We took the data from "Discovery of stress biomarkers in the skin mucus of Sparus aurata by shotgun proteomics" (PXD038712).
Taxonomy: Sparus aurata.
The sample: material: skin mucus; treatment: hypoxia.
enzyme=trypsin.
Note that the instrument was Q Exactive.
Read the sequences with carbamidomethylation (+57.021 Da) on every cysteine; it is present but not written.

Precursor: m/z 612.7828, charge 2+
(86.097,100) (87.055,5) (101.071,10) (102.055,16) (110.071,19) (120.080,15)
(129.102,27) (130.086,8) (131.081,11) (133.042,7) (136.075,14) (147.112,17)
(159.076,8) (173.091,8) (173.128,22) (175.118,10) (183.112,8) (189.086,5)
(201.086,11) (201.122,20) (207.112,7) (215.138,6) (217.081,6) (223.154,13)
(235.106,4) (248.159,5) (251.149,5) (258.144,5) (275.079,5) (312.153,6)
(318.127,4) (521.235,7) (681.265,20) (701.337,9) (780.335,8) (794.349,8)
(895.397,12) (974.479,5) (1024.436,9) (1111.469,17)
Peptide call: ISETICNMEK (0.99)
Modified residues: only the fixed ones
Elemental formula: C49H85N13O19S2
Calculated monoisotopic mass: 1223.5526 Da
Share of listed intensity explained: 68%
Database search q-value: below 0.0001
Protein's organism: Sparus aurata
Fragment annotation: 86.097 [imm L/I], 87.055 [imm N], 102.055 [imm E], 129.102 [y(1)-H2O], 130.086 [y(1)-NH3], 133.042 [imm C(cam)], 147.112 [y(1)], 173.128 [a(2)], 183.112 [b(2)-H2O], 189.086 [int(SE-CO)], 201.122 [b(2)], 215.138 [int(TI)], 217.081 [int(SE)], 258.144 [y(2)-H2O], 275.079 [int(CN)], 312.153 [b(3)-H2O], 318.127 [int(SET)], 521.235 [y(4)], 681.265 [y(5)], 794.349 [y(6)], 895.397 [y(7)], 1024.436 [y(8)], 1111.469 [y(9)]